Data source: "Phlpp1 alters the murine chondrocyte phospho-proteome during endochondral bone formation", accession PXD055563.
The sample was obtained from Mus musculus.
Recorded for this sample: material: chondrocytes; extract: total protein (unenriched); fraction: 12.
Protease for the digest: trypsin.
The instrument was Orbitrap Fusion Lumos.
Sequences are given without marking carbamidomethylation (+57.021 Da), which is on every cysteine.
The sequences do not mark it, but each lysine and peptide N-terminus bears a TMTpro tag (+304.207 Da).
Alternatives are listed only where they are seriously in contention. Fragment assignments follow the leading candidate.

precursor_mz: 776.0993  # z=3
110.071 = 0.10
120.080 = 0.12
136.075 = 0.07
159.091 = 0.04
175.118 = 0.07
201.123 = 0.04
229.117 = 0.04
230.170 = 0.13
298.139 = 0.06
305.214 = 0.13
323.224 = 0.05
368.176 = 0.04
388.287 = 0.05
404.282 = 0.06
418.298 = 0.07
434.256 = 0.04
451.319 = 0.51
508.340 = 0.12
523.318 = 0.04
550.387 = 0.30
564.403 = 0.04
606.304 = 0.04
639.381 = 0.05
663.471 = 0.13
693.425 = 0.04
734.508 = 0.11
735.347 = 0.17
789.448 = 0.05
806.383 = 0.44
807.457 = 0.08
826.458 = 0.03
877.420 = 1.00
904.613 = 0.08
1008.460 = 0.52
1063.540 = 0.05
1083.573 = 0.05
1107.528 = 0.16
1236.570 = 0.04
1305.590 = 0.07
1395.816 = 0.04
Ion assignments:
internal VE-CO: 201.12
internal VE: 229.12
intact tag: 305.21
y1: 451.32
y2: 550.39
b3: 606.30
y3: 663.47
y4: 734.51
b4: 735.35
b5: 806.38
b6: 877.42
y6: 904.61
b7: 1008.46
b8: 1107.53
b9: 1236.57
b10-H2O: 1305.59
Suggested sequence: GEDEAAMVESVGLALVK
P(correct): 99%
Close rivals: none found
Chemical formula: C89[13C]14H174N20[15N]4O33S
Calculated monoisotopic mass: 2325.2747 Da
Mass error: +0.6 ppm
Explained intensity: 72%
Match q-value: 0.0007
Taxon: Mus musculus
Observed mass: 2325.276 Da
Order taken from the database: G1-D3, S10-V11, G12-L13